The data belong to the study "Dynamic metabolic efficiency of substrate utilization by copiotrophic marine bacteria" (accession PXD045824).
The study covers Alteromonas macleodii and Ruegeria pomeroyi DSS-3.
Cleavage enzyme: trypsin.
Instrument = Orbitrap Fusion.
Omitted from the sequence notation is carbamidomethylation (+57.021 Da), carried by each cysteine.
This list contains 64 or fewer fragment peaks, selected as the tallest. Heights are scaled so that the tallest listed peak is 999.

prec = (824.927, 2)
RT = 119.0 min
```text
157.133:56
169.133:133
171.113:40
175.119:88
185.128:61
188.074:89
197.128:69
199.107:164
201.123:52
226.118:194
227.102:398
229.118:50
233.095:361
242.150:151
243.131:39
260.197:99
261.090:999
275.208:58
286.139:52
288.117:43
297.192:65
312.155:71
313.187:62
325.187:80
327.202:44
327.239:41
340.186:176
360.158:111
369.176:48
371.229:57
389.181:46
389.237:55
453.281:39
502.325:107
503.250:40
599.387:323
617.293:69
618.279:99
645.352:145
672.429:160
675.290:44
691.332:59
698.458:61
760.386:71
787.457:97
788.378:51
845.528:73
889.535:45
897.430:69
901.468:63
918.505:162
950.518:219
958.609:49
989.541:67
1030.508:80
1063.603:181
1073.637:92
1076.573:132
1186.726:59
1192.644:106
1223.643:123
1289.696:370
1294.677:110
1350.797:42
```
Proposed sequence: MEVPEIYDGIIEIK
ID confidence: almost certain
Modifications: none; Calculated mass: 1647.8430 Da; Share of listed intensity explained: 59%; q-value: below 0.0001; Protein: Transcription termination/antitermination protein NusA (nusA, Q5LWL2); Protein positions: 218-231; Precursor neutral mass: 1647.839 Da; Stretches of unproven order: M1-E2, G9-I10, I13-K14
Explained peaks: y2 = 260.197, y3 = 389.237, y4 = 502.325, y6 = 672.429, y7 = 787.457, y8 = 950.518, y9 = 1063.603, y10 = 1192.644, y11 = 1289.696, y11^2+ = 645.352, b2 = 261.090, b3 = 360.158, y3-H2O = 371.229, a2 = 233.095, int(VP-CO) = 169.133, int(GI) = 171.113, int(VP) = 197.128, int(PE-CO) = 199.107, int(EV-CO) = 201.123, int(PE) = 227.102, int(EV) = 229.118, int(EI) = 243.131, int(DGI) = 286.139, int(PEI) = 340.186, int(PEIY) = 503.250, int(PEIYD) = 618.279
Further peaks fit a co-eluting peptide: AIGLAFSAPVVGLYDR/2 at m/z 824.96, with y1 = 175.119, b2 = 185.128, b3 = 242.150, y8 = 918.505, y9 = 989.541, y10 = 1076.573, y11 = 1223.643, y12 = 1294.677